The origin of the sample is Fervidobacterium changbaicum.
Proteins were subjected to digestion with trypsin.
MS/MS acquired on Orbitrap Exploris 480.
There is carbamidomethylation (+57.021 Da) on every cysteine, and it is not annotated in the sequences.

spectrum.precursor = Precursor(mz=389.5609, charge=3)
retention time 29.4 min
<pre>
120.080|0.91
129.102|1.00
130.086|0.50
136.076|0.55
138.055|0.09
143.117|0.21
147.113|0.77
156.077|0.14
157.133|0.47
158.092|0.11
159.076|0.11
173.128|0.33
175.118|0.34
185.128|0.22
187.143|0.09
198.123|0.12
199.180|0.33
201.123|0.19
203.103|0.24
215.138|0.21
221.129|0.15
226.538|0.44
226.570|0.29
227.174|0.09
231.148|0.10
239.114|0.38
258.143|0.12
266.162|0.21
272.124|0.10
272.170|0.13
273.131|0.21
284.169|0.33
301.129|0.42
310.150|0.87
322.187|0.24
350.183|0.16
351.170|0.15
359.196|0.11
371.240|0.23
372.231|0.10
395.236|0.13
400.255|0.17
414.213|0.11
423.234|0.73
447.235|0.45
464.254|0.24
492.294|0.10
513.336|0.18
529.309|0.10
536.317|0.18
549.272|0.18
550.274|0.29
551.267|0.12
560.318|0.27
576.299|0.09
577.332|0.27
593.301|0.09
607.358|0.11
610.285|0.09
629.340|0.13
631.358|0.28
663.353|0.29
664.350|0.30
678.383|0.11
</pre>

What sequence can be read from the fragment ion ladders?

Precursor (3+) at m/z 389.5609: neutral mass 1165.661 Da.

From a start of water plus a proton (19.018), the y ions read from the C-terminal end:
y1 147.113: +128.095 = K
y2 284.169: +137.056 = H
y3 447.235: +163.066 = Y
y4 560.318: +113.083 = L/I
y5 631.358: +71.040 = A
From the last y ion to the whole peptide (MH+): 535.31 = an unread stretch

b series from the N-terminal end, starting value H+ (1.007):
b2 239.114: +238.107 = a gap that may be H + T (this step gives no order)
b3 310.150: +71.036 = A
b4 423.234: +113.084 = L/I
b5 536.317: +113.083 = L/I
b6 607.358: +71.041 = A

Partial sequence: {238.107}ALLALYHK. Mass does not tell L from I, so L stands for either.

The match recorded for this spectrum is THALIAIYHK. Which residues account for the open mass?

238.107 = TH (calculated 238.107)
Whole peptide: calculated 1165.661 Da, measured 1165.661.

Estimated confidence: firm
Ions assigned: 147.113 y1, 284.169 y2, 447.235 y3, 560.318 y4, 631.358 y5, 239.114 b2, 310.150 b3, 423.234 b4, 536.317 b5, 607.358 b6, 129.102 y1-H2O, 130.086 y1-NH3, 266.162 y2-H2O, 395.236 a4, 322.187 HAL internal, 414.213 IYH internal, 136.076 immonium Y